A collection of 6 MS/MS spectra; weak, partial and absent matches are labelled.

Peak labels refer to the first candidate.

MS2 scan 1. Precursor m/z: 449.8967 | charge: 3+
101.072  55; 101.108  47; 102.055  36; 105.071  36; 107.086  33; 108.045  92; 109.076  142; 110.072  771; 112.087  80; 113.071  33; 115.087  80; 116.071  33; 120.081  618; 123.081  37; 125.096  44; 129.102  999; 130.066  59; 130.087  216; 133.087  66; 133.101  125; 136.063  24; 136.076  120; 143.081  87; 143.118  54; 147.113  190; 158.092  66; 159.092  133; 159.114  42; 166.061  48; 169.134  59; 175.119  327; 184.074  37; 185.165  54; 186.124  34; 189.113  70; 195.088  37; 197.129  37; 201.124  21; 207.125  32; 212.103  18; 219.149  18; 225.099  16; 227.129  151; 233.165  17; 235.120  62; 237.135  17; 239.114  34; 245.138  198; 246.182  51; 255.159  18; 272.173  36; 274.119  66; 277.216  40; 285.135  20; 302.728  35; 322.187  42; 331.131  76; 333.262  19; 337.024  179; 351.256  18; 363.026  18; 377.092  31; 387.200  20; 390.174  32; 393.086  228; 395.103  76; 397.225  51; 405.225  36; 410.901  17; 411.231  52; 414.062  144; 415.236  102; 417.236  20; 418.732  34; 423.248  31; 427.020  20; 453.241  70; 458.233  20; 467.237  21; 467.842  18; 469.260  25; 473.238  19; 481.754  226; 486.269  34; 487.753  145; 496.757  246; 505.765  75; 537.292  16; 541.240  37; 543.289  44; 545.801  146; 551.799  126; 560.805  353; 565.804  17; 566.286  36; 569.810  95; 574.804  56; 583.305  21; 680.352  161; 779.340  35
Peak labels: 101.108 is a1, 112.087 is immonium R-NH3, 120.081 is immonium F, 129.102 is b2²⁺, 158.092 is y1-NH3, 175.119 is y1, 207.125 is b4-H3PO4²⁺, 322.187 is y2, 418.732 is y6²⁺, 453.241 is y7-H3PO4²⁺, 469.260 is y3, 496.757 is y8-H3PO4²⁺, 560.805 is y9-H3PO4²⁺, 583.305 is y4, 680.352 is y5
Ranked matches: {"KKSS(+79.97)RPNFFR with an M+1 precursor": "moderate, 75%", "KKS(+79.97)SRPNFFR with an M+1 precursor": "very weak, 20%"}
The site of the modification is ambiguous.
Neutral mass: 1346.668 Da (M+1 peak)

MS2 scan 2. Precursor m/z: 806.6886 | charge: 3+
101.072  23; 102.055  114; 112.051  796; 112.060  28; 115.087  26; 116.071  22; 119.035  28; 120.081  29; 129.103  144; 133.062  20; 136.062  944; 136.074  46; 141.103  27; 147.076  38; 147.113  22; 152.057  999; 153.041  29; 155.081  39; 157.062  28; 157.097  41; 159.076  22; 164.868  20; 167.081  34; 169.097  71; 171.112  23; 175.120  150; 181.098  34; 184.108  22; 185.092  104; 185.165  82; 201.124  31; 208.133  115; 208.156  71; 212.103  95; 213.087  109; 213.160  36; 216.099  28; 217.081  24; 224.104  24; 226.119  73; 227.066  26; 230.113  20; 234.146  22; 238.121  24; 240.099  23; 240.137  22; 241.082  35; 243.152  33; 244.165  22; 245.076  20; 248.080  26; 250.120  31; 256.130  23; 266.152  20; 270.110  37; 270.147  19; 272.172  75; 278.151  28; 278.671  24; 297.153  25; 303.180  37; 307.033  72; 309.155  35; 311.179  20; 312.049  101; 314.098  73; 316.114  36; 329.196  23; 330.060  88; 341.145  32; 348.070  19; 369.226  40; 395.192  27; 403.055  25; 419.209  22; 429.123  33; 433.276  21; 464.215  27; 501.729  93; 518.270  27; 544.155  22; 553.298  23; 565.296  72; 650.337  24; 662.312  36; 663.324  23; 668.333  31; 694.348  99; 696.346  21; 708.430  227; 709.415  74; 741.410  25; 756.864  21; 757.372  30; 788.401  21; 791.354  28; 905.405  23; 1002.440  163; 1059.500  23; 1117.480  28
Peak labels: 101.072 is immonium Q, 102.055 is immonium E, 175.120 is y1, 185.165 is a2, 213.160 is b2, 303.180 is y2, 501.729 is y8²⁺, 553.298 is b6-H2O, 662.312 is y5, 791.354 is y6, 905.405 is y7, 1117.480 is y9
Ranked matches: {"VIADATPPAES(+79.97)APDPNETEEQR with an M+1 precursor": "weak, 45%", "VIADAT(+79.97)PPAESAPDPNETEEQR with an M+1 precursor": "weak, 45%"}
The site of the modification is ambiguous.
Neutral mass: 2417.044 Da (M+1 peak)

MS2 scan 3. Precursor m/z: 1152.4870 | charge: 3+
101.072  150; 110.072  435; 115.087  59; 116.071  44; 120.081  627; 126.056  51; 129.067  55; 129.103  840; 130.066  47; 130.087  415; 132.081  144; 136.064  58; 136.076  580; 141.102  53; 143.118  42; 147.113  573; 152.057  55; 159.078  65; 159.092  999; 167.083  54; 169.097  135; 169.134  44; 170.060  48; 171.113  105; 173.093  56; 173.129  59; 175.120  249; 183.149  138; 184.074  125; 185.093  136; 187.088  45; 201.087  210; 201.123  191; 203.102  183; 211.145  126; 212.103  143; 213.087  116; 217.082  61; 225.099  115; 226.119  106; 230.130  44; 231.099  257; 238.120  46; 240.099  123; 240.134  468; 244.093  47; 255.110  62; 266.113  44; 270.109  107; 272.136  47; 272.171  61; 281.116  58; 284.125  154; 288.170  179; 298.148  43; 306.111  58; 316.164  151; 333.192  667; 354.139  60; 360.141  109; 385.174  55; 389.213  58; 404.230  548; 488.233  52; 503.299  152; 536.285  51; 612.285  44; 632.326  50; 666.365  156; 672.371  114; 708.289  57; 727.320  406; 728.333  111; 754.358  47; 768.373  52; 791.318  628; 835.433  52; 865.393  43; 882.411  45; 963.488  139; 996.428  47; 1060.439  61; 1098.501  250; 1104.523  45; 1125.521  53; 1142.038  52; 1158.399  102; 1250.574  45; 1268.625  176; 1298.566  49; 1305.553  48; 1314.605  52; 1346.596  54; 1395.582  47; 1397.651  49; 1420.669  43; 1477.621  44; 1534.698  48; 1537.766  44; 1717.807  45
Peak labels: 101.072 is immonium Q, 110.072 is immonium H, 120.081 is immonium F, 129.103 is y1-H2O, 130.087 is y1-NH3, 136.076 is immonium Y, 143.118 is internal GL-CO, 147.113 is y1, 159.078 is internal TG, 159.092 is immonium W, 171.113 is internal GL, 173.129 is internal SL-CO, 201.123 is internal SL, 203.102 is internal TE-CO, 213.087 is internal TE-H2O, 217.082 is internal ES, 225.099 is internal SH, 231.099 is internal TE, 255.110 is b2-NH3, 270.109 is internal PGD, 272.136 is b2, 306.111 is internal TGM(+15.99), 316.164 is y2-NH3, 333.192 is y2, 354.139 is internal ESH, 404.230 is y3, 503.299 is y4, 666.365 is y5, 708.289 is b6, 791.318 is b7-H3PO4, 1060.439 is b10-H3PO4, 1098.501 is y9, 1158.399 is b10, 1268.625 is y11, 1397.651 is y12, 1534.698 is y13
Ranked matches: {"DRTGM(+15.99)MT(+79.97)PGDFASLQESHEGLSTEDYVAWK with an M+1 precursor": "very weak, 30%", "DRTGMM(+15.99)T(+79.97)PGDFASLQESHEGLSTEDYVAWK with an M+1 precursor": "very weak, 30%", "DRTGMM(+15.99)T(+79.97)PGDFASLQ(+0.98)ESHEGLSTEDYVAWK": "very weak, 30%"}
Neutral mass: 3454.439 Da (M+1 peak)

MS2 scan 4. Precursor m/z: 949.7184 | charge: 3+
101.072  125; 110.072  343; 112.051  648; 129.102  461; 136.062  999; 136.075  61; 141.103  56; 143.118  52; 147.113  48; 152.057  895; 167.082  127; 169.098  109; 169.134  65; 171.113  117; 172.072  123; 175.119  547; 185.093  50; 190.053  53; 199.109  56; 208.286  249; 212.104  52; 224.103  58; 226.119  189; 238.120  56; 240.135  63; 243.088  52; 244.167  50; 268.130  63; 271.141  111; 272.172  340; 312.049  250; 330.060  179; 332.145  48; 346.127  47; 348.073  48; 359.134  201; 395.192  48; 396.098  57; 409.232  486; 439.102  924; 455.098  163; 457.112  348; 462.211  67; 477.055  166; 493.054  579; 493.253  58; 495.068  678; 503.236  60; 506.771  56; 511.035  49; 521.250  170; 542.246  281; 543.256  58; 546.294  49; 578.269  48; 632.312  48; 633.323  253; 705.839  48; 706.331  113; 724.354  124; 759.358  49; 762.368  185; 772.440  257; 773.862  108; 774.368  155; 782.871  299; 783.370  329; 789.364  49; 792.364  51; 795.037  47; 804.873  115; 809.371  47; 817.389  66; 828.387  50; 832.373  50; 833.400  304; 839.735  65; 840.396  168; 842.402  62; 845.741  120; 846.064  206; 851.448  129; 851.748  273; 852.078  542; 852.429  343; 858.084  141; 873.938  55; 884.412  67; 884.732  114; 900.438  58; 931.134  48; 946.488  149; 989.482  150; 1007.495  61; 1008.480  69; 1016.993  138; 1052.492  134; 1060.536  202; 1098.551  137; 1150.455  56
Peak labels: 101.072 is immonium Q, 110.072 is immonium H, 143.118 is a2, 171.113 is b2, 175.119 is y1, 409.232 is y3, 521.250 is b6-H3PO4, 546.294 is y4, 578.269 is b7-H3PO4, 633.323 is y5, 705.839 is y13-H3PO4²⁺, 706.331 is b8-H3PO4, 762.368 is y6, 782.871 is y15-H3PO4²⁺, 783.370 is y15-H3PO4²⁺ 13C, 833.400 is y7, 946.488 is y8, 1060.536 is y9
Ranked matches: {"GLGSS(+79.97)HGQTLS(+79.97)PGGSS(+79.97)HNLAESHPHR": "very weak, 20%", "GLGSS(+79.97)HGQTLS(+79.97)PGGS(+79.97)SHNLAESHPHR": "very weak, 20%", "GLGS(+79.97)SHGQTLS(+79.97)PGGSS(+79.97)HNLAESHPHR": "very weak, 15%", "GLGS(+79.97)SHGQTLS(+79.97)PGGS(+79.97)SHNLAESHPHR": "very weak, 15%"}
The site of the modification is ambiguous.
Neutral mass: 2846.133 Da

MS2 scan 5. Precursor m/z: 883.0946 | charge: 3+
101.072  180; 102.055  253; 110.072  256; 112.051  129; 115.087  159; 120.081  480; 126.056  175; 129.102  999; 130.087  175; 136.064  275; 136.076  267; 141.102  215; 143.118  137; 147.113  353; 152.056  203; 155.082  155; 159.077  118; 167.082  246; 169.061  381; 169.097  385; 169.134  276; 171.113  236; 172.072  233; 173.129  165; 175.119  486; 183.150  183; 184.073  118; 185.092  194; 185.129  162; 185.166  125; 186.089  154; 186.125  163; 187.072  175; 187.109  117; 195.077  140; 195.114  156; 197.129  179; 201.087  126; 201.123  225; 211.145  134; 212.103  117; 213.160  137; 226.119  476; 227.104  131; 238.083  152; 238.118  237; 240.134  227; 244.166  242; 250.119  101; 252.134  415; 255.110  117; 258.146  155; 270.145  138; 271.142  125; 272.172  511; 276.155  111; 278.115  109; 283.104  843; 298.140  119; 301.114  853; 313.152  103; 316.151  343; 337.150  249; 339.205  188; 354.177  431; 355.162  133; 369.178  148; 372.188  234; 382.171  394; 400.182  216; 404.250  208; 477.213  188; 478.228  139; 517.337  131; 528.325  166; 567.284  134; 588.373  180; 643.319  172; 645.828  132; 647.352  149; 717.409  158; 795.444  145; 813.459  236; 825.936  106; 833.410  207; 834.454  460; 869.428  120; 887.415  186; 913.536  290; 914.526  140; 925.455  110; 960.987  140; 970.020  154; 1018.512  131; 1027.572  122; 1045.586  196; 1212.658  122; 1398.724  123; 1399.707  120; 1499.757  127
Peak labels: 101.072 is immonium Q, 102.055 is a1, 129.102 is y1-H2O, 130.087 is y1-NH3, 147.113 is y1, 159.077 is a2, 169.061 is b2-H2O, 187.072 is b2, 252.134 is internal PAT-H2O, 258.146 is y2-H2O, 270.145 is internal PAT, 271.142 is internal GNV, 276.155 is y2, 283.104 is b3-H2O, 301.114 is b3, 372.188 is a4, 382.171 is b4-H2O, 400.182 is b4, 404.250 is y3, 517.337 is y4, 567.284 is b6-NH3, 588.373 is y5, 717.409 is y6, 913.536 is y8, 1018.512 is y20-H3PO4²⁺, 1027.572 is y9, 1212.658 is y11, 1398.724 is y13, 1499.757 is y14
Ranked matches: {"EGNVLAVES(+79.97)PATGEGQNPVEALKEK with an M+1 precursor": "strong, 95%"}
Theoretical neutral mass: 2645.2586 Da; Matched intensity: 36%; Neutral mass: 2646.262 Da (M+1 peak)

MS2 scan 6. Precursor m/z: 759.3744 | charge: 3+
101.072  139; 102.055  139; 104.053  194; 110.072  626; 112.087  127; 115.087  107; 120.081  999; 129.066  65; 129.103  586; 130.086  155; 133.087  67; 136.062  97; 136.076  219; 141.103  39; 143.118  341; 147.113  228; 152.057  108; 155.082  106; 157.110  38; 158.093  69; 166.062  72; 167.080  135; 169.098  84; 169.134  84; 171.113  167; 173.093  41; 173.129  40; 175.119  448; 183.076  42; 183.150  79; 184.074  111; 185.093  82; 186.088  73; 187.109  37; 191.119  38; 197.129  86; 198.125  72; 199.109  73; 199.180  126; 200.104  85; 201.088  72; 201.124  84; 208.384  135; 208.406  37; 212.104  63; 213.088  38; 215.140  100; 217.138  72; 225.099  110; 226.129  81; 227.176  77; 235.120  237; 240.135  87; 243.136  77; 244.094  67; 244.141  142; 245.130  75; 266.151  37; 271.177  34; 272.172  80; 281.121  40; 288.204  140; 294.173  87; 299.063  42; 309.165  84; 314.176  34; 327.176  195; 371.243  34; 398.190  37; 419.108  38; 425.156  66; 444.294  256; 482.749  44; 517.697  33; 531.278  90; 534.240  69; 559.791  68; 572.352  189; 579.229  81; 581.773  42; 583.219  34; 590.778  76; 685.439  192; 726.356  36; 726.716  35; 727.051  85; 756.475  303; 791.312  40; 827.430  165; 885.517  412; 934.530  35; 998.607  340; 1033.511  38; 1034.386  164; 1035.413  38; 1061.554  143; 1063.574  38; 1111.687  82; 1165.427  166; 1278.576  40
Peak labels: 101.072 is immonium Q, 102.055 is immonium E, 104.053 is immonium M, 112.087 is immonium R-NH3, 157.110 is y1-H2O, 158.093 is y1-NH3, 175.119 is y1, 226.129 is b2-H2O, 244.141 is b2, 271.177 is y2-NH3, 288.204 is y2, 327.176 is b3-H3PO4, 425.156 is b3, 444.294 is y4, 517.697 is b9²⁺, 534.240 is b10-H3PO4²⁺, 572.352 is y5, 579.229 is b5, 583.219 is b10²⁺, 590.778 is b11-H3PO4²⁺, 685.439 is y6, 726.716 is precursor-H3PO4³⁺, 727.051 is precursor-H3PO4³⁺ 13C, 756.475 is y7, 791.312 is b7, 885.517 is y8, 998.607 is y9, 1034.386 is b9, 1111.687 is y10, 1165.427 is b10
Ranked matches: {"RST(+79.97)PGPDDQMIIEAIQGVLR": "moderate, 75%", "RS(+79.97)TPGPDDQMIIEAIQGVLR": "very weak, 20%"}
The site of the modification is ambiguous.
Neutral mass: 2275.101 Da

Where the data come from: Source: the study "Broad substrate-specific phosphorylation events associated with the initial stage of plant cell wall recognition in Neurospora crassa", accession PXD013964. The sample material stems from Neurospora crassa. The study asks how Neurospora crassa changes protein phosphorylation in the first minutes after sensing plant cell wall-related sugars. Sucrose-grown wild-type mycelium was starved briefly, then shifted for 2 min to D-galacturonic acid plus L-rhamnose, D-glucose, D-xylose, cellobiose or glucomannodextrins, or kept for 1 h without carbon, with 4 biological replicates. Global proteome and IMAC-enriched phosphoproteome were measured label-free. The protein sample was treated with trypsin for digestion. The mass spectrometer was Q Exactive.